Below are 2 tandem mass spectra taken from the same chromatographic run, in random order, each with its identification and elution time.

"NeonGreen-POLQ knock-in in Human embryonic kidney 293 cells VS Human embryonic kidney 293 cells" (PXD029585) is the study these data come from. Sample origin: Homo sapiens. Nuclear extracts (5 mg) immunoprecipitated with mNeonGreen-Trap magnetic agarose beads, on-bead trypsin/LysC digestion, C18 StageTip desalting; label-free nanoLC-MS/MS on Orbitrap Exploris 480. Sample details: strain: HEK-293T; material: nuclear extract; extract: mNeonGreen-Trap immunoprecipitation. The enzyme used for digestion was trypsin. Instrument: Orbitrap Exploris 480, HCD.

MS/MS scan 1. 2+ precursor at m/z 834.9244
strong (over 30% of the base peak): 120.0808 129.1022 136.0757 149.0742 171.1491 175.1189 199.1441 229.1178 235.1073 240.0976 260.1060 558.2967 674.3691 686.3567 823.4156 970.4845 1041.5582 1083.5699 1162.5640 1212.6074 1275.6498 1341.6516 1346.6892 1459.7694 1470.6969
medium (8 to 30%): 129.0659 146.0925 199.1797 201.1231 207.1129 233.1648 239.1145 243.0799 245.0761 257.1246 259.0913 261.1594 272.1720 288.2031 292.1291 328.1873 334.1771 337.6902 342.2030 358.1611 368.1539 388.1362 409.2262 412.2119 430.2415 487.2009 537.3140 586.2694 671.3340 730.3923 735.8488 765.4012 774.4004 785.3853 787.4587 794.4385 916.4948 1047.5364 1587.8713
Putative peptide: VVEEELFHQQGTPR (99%)
Identified fragments: 120.0808: Imm-F | 171.1491: a2 | 175.1189: y1 | 199.1441: b2 | 272.1720: y2 | 328.1873: b3 | 358.1611: int VEE | 388.1362: int EEE | 412.2119: y7++ | 430.2415: y4 | 487.2009: int VEEE | 558.2967: y5 | 586.2694: b5 | 671.3340: y11++ | 686.3567: y6 | 735.8488: y12++ | 785.3853: y13++ | 823.4156: y7 | 970.4845: y8 | 1083.5699: y9 | 1212.6074: y10 | 1341.6516: y11 | 1470.6969: y12
RT (min): 86.0

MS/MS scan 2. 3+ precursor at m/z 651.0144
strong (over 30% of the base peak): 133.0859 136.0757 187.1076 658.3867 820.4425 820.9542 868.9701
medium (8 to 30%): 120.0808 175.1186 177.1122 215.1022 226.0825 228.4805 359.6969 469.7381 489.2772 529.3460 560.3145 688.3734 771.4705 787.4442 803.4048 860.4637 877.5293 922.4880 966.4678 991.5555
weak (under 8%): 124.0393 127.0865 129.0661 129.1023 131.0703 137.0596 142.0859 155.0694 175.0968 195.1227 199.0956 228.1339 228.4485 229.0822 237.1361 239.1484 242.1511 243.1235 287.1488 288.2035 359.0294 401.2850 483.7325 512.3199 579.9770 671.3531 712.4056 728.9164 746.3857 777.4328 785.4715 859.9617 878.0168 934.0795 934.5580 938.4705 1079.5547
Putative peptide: DVPSERYLGYLEQLLR (99%)
Identified fragments: 136.0757: Imm-Y | 175.1186: y1 | 187.1076: a2 | 215.1022: b2 | 242.1511: int QL | 288.2035: y2 | 401.2850: y3 | 512.3199: y4-NH3 | 529.3460: y4 | 658.3867: y5 | 712.4056: y11++ | 746.3857: int PSERYL | 771.4705: y6 | 820.4425: y13++ | 859.9617: y14-H2O++ | 860.4637: y14-NH3++ | 868.9701: y14++ | 991.5555: y8
RT (min): 96.2